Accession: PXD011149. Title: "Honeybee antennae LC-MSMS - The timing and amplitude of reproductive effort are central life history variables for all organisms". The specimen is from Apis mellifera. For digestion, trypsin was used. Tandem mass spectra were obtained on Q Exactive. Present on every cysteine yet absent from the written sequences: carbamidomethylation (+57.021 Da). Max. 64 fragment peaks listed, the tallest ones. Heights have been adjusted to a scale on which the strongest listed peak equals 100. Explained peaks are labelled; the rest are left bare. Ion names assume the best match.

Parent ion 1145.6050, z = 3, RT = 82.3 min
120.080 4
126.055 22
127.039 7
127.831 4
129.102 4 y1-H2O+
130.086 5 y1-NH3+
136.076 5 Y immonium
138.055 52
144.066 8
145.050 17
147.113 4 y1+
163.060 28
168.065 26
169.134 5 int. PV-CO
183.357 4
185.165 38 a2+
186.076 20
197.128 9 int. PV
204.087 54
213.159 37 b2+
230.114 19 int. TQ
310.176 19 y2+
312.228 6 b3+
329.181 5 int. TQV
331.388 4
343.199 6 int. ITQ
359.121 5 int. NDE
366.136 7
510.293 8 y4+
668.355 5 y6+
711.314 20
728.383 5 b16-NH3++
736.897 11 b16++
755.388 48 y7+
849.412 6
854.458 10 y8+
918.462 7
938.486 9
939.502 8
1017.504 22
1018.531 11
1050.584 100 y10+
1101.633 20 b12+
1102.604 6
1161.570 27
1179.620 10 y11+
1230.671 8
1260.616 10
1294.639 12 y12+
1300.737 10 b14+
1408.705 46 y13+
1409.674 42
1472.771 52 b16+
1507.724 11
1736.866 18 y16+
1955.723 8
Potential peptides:
1) VIVGSPAHLGGLQAGDIITQVNDEPVVSSASIYK, 90%
Modified residues: none
Theoretical neutral mass: 3433.8093 Da
Explained intensity: 54%
Backbone bonds with an ion: 16 of 33
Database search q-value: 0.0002
Protein: Serine protease HTRA2, mitochondrial (551969, A0A7M7TFY6)
Precursor neutral mass: 3433.793 Da
Order not shown by the fragments: V1-I2, G4-L12, Q13-A14, G15-D16, T19-V21, P25-V26, S29-A30, S31-I32